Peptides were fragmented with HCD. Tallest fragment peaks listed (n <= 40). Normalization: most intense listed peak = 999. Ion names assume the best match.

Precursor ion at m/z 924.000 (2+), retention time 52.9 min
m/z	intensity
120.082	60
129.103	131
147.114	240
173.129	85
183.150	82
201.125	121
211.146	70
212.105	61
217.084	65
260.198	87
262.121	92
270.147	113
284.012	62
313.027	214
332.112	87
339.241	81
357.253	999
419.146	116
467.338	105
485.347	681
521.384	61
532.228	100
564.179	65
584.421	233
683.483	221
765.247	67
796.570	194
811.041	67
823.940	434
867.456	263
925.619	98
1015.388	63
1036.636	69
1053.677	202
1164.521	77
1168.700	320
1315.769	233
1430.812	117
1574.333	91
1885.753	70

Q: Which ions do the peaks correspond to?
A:
- 357.253: y3
- 485.347: y4
- 823.940: y14++
- 1168.700: y10
- 867.456: y15++
- 147.114: y1
- 584.421: y5
- 1315.769: y11
- 683.483: y6
- 1053.677: y9
- 796.570: y7
- 129.103: y1-H2O
- 201.125: b2
- 419.146: internal SSED
- 270.147: b3-H2O
- 467.338: y4-H2O
- 532.228: b5
- 925.619: y8
- 260.198: y2
- 332.112: internal SED
- 173.129: a2
- 183.150: internal PI-CO
- 339.241: y3-H2O
- 1164.521: b10
- 211.146: internal PI
- 217.084: internal SE
- 120.082: imm. F

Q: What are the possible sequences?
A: ISSEDFDQELVVKPIK
Match probability: 0.99

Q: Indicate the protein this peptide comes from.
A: Tectonin beta-propeller repeat-containing protein 2 (TECPR2, O15040), residues 447 to 462.